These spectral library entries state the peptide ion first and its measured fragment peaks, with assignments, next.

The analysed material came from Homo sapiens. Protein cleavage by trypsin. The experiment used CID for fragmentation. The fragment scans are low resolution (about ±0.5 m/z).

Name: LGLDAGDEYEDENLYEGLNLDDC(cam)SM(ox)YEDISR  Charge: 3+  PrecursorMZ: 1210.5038
490.23	20	y4
767.91	18	b14^2
782.32	38	y6
817.36	14	y13^2
817.83	38	?
818.29	14	?
902.37	45	y15^2
902.79	15	?
903.27	28	?
929.39	19	y7
934.47	30	b9
966.84	37	y16^2
967.36	33	?
1016.52	45	y8
1017.48	33	y8 13C
1047.88	15	?
1048.39	43	?
1048.86	89	y17^2
1049.46	31	?
1063.51	30	b10
1105.41	18	y18^2
1112.49	24	b20^2
1113.00	70	?
1113.58	36	?
1122.35	27	?
1158.41	16	y9-H2O
1162.47	32	y19^2
1162.96	23	?
1176.43	24	y9
1177.56	21	y9 13C
1178.47	32	b11
1189.57	22	?
1193.07	15	?
1193.54	14	?
1284.50	19	y21^2
1291.54	40	y10
1292.67	20	y10 13C
1307.50	19	b12
1308.62	19	b12 13C
1406.55	82	y11
1407.49	45	y11 13C
1408.49	26	?
1421.53	25	b13
1422.59	20	b13 13C
1430.61	14	?
1516.63	20	b14-H2O
1517.52	23	?
1518.64	18	?
1519.64	28	y12
1520.58	22	y12 13C
1534.64	100	b14
1535.63	70	b14 13C
1536.63	24	?
1633.58	44	y13
1634.64	45	y13 13C
1635.53	13	?
1697.70	47	b15
1698.71	38	b15 13C
1826.71	37	b16
1827.08	14	?
1827.71	59	?
1828.65	14	?
1996.86	30	b18
1997.82	27	b18 13C
Match confidence: confident

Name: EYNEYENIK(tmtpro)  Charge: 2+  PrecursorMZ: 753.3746
272.15	6	?
389.14	5	b3-H2O
407.16	6	b3
434.32	5	y1-NH3
451.33	100	y1
451.79	8	?
452.35	7	?
502.30	6	?
518.19	7	b4-H2O
536.23	5	b4
557.30	7	?
558.35	5	?
563.37	5	?
564.45	16	y2
607.38	7	y7^2
623.41	4	?
660.36	9	y3-H2O
662.41	11	?
663.42	9	?
665.44	11	?
676.45	5	?
678.46	27	y3
679.32	5	y3 13C
681.31	7	b5-H2O
682.31	5	?
689.47	5	?
691.43	6	?
692.50	9	?
693.46	10	?
699.30	8	b5
708.47	6	?
709.48	5	?
710.43	4	?
720.49	37	?
721.49	9	?
732.25	4	?
735.49	48	?
736.49	13	?
744.41	17	precursor-H2O^2
744.87	10	?
790.49	4	y4-NH3
807.52	28	y4
810.28	4	b6-H2O
811.35	4	b6-NH3
821.56	13	?
828.34	7	b6
843.44	6	?
844.49	14	?
925.36	8	b7-NH3
942.37	4	b7
970.60	18	y5
1037.47	23	b8-H2O
1038.45	31	b8-NH3
1039.40	6	b8-NH3 13C
1055.45	37	b8
1056.44	9	b8 13C
1099.63	4	y6
1234.66	12	?
1345.71	6	?
1346.70	4	?
1348.69	7	?
1349.69	7	?
1350.77	11	?
1351.71	8	?
Match confidence: confident